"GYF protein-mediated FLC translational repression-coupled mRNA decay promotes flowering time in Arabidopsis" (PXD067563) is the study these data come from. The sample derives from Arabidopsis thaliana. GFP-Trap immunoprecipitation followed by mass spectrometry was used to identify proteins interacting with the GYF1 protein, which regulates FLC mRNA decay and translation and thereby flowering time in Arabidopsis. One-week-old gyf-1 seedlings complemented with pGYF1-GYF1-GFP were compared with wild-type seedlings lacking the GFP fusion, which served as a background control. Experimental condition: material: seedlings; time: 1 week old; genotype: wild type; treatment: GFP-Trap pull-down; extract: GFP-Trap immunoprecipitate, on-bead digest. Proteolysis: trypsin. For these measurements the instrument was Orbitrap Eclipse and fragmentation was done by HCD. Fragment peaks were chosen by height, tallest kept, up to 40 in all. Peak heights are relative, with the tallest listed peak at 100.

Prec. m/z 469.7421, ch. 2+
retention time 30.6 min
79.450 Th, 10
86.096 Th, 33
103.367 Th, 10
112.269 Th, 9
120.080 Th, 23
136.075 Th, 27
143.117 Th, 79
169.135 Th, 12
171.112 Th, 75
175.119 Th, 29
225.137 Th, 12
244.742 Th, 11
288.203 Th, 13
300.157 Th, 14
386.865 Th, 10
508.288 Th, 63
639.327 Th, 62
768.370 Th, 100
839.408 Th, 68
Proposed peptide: VAEMGYIR
Confidence: 99%
Other candidates: -
Modifications: none; Calculated mass: 937.4691 Da; Share of listed intensity explained: 85%; Cleavages seen: 6 of 7; Measured neutral mass: 937.470 Da; Residues whose order the peaks leave open: G5-Y6
What each peak is:
  175.119 y1+
  288.203 y2+
  508.288 y4+
  639.327 y5+
  768.370 y6+
  839.408 y7+
  171.112 b2+
  300.157 b3+
  143.117 a2+
  86.096 immonium L/I
  136.075 immonium Y